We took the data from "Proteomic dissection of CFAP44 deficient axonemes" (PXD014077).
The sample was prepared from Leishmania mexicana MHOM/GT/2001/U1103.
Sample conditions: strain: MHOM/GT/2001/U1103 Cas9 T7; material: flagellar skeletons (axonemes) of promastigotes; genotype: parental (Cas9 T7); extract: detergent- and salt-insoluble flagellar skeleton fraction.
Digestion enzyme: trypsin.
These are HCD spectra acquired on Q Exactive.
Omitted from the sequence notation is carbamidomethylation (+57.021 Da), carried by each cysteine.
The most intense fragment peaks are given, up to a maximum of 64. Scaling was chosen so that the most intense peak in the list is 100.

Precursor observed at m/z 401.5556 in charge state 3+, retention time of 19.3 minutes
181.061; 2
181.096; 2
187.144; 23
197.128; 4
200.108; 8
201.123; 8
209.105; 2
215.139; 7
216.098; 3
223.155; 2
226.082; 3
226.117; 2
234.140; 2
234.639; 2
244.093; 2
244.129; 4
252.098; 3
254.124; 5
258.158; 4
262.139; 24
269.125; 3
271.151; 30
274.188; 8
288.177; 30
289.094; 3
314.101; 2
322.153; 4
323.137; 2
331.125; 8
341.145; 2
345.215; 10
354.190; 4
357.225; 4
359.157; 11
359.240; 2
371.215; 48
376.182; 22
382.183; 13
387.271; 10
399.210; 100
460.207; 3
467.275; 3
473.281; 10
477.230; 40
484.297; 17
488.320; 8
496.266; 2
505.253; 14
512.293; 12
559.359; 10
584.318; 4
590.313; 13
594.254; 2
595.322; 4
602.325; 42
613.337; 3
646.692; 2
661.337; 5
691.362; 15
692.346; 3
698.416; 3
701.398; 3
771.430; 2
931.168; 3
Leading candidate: RNQITITNDK (prob. 99%)
Modifications: none
Molecular formula: C49H87N17O18
Share of listed intensity explained: 63%
Cleavages seen: 7 of 9
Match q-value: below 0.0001
Neutral mass: 1201.645 Da
Fragment assignments: 187.144 [internal IT-28]; 197.128 [internal IT-18]; 200.108 [b3^2]; 215.139 [internal IT]; 216.098 [internal TN]; 244.129 [y2-18]; 254.124 [b2-17]; 262.139 [y2]; 271.151 [b2]; 331.125 [internal TND]; 359.157 [y3-17]; 371.215 [a3]; 376.182 [y3]; 382.183 [b3-17]; 399.210 [b3]; 460.207 [y4-17]; 477.230 [y4]; 484.297 [a4]; 512.293 [b4]; 590.313 [y5]; 613.337 [b5]; 691.362 [y6]